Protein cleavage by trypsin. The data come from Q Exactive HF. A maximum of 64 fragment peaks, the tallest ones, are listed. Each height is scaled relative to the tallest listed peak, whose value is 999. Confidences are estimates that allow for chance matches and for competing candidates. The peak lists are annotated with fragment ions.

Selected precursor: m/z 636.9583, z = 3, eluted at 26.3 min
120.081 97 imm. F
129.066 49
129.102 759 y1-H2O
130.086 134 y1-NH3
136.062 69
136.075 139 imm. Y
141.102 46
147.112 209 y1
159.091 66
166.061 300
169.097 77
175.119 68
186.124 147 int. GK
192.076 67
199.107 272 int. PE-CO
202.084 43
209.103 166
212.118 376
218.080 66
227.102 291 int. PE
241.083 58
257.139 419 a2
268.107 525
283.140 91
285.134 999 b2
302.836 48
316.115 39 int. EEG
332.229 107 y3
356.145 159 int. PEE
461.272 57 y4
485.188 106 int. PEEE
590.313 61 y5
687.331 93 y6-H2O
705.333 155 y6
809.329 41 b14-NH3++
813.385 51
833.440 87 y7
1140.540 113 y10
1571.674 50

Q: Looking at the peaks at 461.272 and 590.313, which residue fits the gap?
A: The gap is 129.041, which matches glutamate (E), residue mass 129.043.

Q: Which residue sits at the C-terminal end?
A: K (lysine).

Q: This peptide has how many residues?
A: 16 amino acid residues.

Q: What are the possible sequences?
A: FHPEEEGSYKDEEGKK
ID confidence: firm
Also possible: none

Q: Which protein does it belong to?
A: Phosphoglycerate kinase (ALT_8217, A0AAN4TDT7, Aspergillus lentulus), residues 124 to 139 (other genes whose proteins hold it: 2).

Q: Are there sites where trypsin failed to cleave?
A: The count is 2, after K10 and K15.

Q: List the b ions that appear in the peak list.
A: b2.